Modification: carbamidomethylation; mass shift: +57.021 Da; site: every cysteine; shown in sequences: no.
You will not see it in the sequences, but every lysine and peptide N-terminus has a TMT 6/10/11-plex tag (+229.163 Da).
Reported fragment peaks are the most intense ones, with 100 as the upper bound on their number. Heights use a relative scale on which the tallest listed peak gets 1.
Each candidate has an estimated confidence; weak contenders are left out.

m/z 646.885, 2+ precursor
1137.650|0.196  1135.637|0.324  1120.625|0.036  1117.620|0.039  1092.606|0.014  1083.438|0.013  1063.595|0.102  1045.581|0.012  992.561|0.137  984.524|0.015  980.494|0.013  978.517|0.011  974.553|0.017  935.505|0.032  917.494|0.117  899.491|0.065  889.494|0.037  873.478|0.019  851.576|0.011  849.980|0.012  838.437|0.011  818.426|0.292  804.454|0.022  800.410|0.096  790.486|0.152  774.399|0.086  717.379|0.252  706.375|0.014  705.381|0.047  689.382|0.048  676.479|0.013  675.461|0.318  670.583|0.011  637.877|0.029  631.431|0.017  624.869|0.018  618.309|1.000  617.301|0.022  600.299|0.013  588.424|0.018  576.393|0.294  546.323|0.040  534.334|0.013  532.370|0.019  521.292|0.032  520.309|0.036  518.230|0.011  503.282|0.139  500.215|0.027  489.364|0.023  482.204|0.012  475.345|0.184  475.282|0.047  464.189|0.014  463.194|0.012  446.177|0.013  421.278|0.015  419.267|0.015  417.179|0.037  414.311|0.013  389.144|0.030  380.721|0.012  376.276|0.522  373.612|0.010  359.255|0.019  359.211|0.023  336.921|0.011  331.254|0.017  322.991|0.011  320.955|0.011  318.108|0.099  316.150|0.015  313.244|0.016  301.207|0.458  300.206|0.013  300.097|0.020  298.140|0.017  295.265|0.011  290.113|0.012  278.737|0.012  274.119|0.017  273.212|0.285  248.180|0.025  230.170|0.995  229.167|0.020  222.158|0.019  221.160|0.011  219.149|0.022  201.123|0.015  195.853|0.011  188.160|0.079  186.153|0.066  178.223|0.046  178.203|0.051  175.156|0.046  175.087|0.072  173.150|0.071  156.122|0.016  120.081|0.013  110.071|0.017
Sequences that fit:
#1 AW(+15.99)DVTVK, good, 90%
Mods: oxidation on W2; Molecular formula: C54[13C]8H99N11[15N]2O16; Monoisotopic mass: 1291.7542 Da; Intensity explained: 72%; Bond coverage: 6 of 6; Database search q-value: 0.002; Protein: Glycogen phosphorylase, muscle form (Pygm, Q9WUB3); Location: 365-371; Protein's organism: Mus musculus; Observed mass: 1291.755 Da
Labelled peaks:
376.28	y1+
475.35	y2+
576.39	y3+
675.46	y4+
790.49	y5+
992.56	y6+
301.21	b1+
503.28	b2+
618.31	b3+
717.38	b4+
818.43	b5+
917.49	b6+
974.55	y6-H2O+
600.30	b3-H2O+
800.41	b5-H2O+
899.49	b6-H2O+
273.21	a1+
475.28	a2+
689.38	a4+
889.49	a6+
637.88	p-H2O++
201.12	internal VT
290.11	internal W(+15.99)D-CO
298.14	internal DVT-H2O
316.15	internal DVT
318.11	internal W(+15.99)D
417.18	internal W(+15.99)DV
230.17	cleaved tag

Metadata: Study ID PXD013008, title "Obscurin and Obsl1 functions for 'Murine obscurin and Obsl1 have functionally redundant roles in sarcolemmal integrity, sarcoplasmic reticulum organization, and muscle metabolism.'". Derived from Mus musculus. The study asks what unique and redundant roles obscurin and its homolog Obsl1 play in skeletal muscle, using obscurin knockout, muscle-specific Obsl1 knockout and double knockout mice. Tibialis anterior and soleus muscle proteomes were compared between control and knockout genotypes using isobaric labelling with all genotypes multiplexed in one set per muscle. Recorded for this sample: run type: fraction series; material: tibialis anterior muscle. Protein cleavage by trypsin. Fragment spectra were generated by HCD and measured on LTQ Orbitrap Elite.